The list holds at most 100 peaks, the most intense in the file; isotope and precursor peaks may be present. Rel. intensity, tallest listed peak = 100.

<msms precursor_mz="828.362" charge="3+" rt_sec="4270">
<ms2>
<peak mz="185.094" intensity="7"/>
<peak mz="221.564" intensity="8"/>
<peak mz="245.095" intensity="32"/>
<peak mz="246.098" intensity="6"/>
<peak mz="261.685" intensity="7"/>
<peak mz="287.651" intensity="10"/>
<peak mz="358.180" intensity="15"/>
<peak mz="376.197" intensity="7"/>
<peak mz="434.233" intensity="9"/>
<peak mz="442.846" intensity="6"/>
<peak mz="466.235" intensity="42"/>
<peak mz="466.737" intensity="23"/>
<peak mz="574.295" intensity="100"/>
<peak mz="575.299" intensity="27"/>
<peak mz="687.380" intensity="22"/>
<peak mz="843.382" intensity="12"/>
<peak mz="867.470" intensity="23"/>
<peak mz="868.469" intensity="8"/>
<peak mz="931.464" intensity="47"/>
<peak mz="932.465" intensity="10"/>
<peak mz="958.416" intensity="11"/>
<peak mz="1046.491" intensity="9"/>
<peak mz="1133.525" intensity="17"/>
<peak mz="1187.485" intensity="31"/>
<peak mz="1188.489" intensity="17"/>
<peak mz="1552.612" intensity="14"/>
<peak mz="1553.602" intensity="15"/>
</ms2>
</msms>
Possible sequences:
#1 SPSPSSGSGVDNDYSDPM(ox)IPTGSGR (high, 90%)
Modified residues: oxidation on M18; Chemical formula: C100H155N29O43S; Monoisotopic mass: 2482.0554 Da; Intensity explained: 91%; Bonds covered: 10 of 24; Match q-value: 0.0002; Taxon: Ramazzottius varieornatus
Fragment matches: 376.197 [y4] | 574.295 [y6] | 287.651 [y6++] | 687.380 [y7] | 931.464 [y9] | 466.235 [y9++] | 1046.491 [y10] | 1133.525 [y11] | 185.094 [b2] | 843.382 [b10] | 958.416 [b11] | 1187.485 [b13] | 1552.612 [b16] | 358.180 [y4-H2O] | 867.470 [y9-CH4SO] | 245.095 [internal PM(ox)] | 246.098 [internal PM(ox) isotope] | 466.737 [y9++ isotope] | 575.299 [y6 isotope] | 868.469 [y9-CH4SO isotope] | 932.465 [y9 isotope] | 1188.489 [b13 isotope]

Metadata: Species in the dataset: Ramazzottius varieornatus and Hypsibius exemplaris. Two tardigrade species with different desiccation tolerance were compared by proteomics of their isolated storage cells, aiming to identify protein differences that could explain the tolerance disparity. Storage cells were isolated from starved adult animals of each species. Storage cells from 100 starved adults per replicate isolated in HBSS, filtered (35 µm), processed with iST kit (lysis, trypsin digestion); nanoLC C18 120 min gradient, Orbitrap Exploris 480 with FAIMS (CV -45/-60), DDA HCD. Enzyme: trypsin. How were the spectra acquired? On Orbitrap Exploris 480, using HCD.